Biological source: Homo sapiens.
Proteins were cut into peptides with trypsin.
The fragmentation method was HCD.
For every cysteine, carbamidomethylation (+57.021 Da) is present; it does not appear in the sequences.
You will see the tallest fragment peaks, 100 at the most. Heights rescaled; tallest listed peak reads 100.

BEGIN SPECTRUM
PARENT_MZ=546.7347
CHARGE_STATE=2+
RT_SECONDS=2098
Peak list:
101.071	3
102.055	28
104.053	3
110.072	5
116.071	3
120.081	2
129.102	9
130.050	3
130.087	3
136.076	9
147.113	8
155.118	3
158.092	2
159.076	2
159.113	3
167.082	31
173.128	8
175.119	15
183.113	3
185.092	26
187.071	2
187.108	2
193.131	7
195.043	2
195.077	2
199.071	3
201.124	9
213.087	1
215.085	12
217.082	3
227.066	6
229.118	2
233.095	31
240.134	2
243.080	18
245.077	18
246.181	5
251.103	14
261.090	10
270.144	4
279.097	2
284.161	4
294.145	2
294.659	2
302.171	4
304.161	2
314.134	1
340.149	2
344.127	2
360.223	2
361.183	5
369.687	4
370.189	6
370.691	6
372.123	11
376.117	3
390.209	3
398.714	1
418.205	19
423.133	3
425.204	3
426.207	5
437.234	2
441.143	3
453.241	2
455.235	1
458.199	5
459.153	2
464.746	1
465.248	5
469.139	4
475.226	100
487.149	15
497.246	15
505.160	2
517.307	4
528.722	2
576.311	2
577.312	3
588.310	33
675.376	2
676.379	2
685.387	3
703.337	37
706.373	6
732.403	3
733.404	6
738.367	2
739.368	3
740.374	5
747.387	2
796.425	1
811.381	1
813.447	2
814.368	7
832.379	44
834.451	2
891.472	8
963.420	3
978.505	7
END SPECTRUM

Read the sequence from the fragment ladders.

A precursor at m/z 546.7347 with charge 2+ means a neutral mass of 1091.455 Da.

y series, read from the C-terminus, starting from water plus a proton (19.018):
y1 175.119: +156.101 = R
y2 304.161: +129.042 = E
y3 361.183: +57.022 = G
y4 418.205: +57.022 = G
y5 475.226: +57.021 = G
y6 588.310: +113.084 = L/I
y7 703.337: +115.027 = D
y8 832.379: +129.042 = maybe E
y9 963.420: +131.041 = M
Step from the final y ion to the whole peptide (MH+): 129.04 = E

In the b series, reading runs from the N-terminus and begins at a proton (1.007):
b2 261.090: +260.083 = a gap that could be E + M
b4 505.160: +244.070 = a gap that could be D + E, or M(+15.99) + P

Together the steps give EM(129.042 Da)DLGGGER, with each open stretch written as its mass. Read L as L or I.

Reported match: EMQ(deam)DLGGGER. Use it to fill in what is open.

Q(deam) weighs 129.043, for the gap of 129.042.
Its calculated mass is 1091.455 Da, and the precursor gives 1091.455.

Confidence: firm, 99%
Matched peaks: {"175.119": "y(1)", "304.161": "y(2)", "361.183": "y(3)", "418.205": "y(4)", "475.226": "y(5)", "588.310": "y(6)", "294.659": "y(6) 2+", "703.337": "y(7)", "832.379": "y(8)", "963.420": "y(9)", "261.090": "b(2)", "505.160": "b(4)", "158.092": "y(1)-NH3", "458.199": "y(5)-NH3", "814.368": "y(8)-H2O", "243.080": "b(2)-H2O", "372.123": "b(3)-H2O", "487.149": "b(4)-H2O", "102.055": "a(1)", "233.095": "a(2)", "159.076": "internal-GE-CO", "187.071": "internal-GE", "201.124": "internal-DL-CO", "217.082": "internal-Q(deam)D-CO", "229.118": "internal-DL", "245.077": "internal-Q(deam)D", "376.117": "internal-MQ(deam)D", "104.053": "immonium M"}